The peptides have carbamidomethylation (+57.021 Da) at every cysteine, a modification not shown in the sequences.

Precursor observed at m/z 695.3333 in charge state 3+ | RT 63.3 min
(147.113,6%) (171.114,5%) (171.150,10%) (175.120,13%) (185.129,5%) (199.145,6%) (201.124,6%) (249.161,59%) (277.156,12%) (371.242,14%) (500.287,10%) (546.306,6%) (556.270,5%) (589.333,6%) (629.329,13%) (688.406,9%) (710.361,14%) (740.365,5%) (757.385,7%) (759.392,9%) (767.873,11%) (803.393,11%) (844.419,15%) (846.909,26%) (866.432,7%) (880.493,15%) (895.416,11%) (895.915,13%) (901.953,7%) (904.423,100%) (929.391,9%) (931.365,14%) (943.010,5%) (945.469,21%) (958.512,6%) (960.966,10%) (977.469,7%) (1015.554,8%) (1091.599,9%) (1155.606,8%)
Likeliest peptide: YIDSADLEPITSQEEPVR, carrying a sodium ion in place of a proton (+21.982 Da) at an undetermined site
Est. probability: 90%
Protein match: CTP synthase 1 (CTPS1, P17812); Taxon: Homo sapiens; Measured neutral mass: 2082.978 Da
Peak assignments:
(147.113,6%)[?] (171.114,5%)[?] (171.150,10%)[?] (175.120,13%)[y1] (185.129,5%)[?] (199.145,6%)[?] (201.124,6%)[?] (249.161,59%)[a2] (277.156,12%)[b2] (371.242,14%)[y3] (500.287,10%)[y4] (546.306,6%)[?] (556.270,5%)[?] (589.333,6%)[?] (629.329,13%)[y5] (688.406,9%)[?] (710.361,14%)[y12(2+)] (740.365,5%)[y6-NH3] (757.385,7%)[y6] (759.392,9%)[?] (767.873,11%)[y13(2+)] (803.393,11%)[y14(2+)] (844.419,15%)[y7] (846.909,26%)[y15(2+)] (866.432,7%)[?] (880.493,15%)[?] (895.416,11%)[y16-H2O(2+)] (895.915,13%)[y16-NH3(2+)] (901.953,7%)[?] (904.423,100%)[y16(2+)] (929.391,9%)[b8] (931.365,14%)[?] (943.010,5%)[?] (945.469,21%)[y8] (958.512,6%)[?] (960.966,10%)[y17(2+)] (977.469,7%)[?] (1015.554,8%)[?] (1091.599,9%)[?] (1155.606,8%)[y10]

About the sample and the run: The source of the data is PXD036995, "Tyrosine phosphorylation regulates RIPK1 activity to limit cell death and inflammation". The sample was prepared from Homo sapiens. The sample: strain: HEK293T; material: cells; genotype: overexpression of Flag-tagged human RIPK1; treatment: anti-Flag pull-down of Flag-RIPK1; extract: anti-Flag immunoprecipitate, in-gel tryptic digest. The proteins underwent trypsin digestion. Mass spectrometer Orbitrap Fusion, fragmentation HCD.